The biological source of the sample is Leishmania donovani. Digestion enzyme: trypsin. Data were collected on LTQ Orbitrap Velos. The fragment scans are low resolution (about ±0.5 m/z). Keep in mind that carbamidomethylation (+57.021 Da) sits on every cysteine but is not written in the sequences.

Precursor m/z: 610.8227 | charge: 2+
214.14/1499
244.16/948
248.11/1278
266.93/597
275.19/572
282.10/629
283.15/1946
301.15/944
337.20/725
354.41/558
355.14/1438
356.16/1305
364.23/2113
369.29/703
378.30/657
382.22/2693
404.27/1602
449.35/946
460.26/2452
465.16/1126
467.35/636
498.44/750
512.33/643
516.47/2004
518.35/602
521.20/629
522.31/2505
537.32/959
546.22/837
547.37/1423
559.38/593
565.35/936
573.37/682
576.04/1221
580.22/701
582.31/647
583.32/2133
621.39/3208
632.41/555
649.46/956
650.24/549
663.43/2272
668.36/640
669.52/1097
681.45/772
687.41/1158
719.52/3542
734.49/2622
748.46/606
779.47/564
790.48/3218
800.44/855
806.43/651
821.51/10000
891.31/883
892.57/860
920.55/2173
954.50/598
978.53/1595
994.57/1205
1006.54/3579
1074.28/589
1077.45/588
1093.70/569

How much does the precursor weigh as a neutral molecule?
Using (m/z − 1.00728) × 2, the mass is 1219.631 Da.

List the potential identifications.
VNSVSIVNCTK
P(correct): 99%
Not ruled out: nothing close

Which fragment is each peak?
ion	m/z
y2	248.11
y4	522.31
y5	621.39
y6	734.49
y7	821.51
y8	920.55
b2	214.14
b3	301.15
b3-H2O	283.15
b4-H2O	382.22
b6-H2O	582.31
b6-NH3	583.32
b7-H2O	681.45